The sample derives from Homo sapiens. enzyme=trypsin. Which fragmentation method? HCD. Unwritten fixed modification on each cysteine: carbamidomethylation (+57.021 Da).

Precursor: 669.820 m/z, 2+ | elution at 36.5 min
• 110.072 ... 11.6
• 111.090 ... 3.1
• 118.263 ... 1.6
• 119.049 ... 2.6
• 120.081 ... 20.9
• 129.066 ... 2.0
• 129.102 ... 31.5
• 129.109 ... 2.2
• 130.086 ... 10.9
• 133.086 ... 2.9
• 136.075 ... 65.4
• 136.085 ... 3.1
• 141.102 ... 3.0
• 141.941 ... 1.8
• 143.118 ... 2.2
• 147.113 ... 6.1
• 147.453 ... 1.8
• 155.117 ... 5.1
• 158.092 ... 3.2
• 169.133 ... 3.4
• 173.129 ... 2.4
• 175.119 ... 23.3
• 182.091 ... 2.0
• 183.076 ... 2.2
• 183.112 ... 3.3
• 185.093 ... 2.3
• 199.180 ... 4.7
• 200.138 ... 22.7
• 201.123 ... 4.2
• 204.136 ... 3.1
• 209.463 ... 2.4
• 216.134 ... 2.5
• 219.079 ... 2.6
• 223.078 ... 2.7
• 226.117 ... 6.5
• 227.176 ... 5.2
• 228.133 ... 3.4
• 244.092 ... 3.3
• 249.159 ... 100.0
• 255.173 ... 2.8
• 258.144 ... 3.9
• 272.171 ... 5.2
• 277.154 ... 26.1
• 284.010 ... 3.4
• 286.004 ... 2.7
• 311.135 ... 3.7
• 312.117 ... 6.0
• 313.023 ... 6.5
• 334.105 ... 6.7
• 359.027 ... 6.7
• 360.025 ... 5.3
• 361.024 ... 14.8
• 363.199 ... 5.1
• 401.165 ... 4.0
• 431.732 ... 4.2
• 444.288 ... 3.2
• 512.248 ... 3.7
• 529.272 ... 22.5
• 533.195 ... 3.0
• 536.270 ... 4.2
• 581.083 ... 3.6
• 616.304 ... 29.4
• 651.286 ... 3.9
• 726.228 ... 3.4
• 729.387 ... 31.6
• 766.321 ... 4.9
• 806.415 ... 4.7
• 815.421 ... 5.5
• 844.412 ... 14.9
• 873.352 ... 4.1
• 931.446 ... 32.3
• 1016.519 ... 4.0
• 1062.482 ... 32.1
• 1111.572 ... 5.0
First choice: YIMSDLSPQER (99%)
PTMs: none | Formula: C57H91N15O20S | Monoisotopic mass: 1337.6286 Da | Intensity explained: 58% | Cleavages seen: 7 of 10 | Protein: Teashirt homolog 3 (TSHZ3, Q63HK5) | Protein positions: 922-932 | Species: Homo sapiens | Residues whose order the peaks leave open: Y1-I2, P8-E10
Assigned peaks:
175.119	y1
529.272	y4
616.304	y5
729.387	y6
844.412	y7
931.446	y8
1062.482	y9
277.154	b2
158.092	y1-NH3
512.248	y4-NH3
249.159	a2
173.129	internal-LS-CO
183.112	internal-LS-H2O
185.093	internal-SP
201.123	internal-LS
219.079	internal-MS
226.117	internal-PQ
334.105	internal-MSD
136.075	immonium Y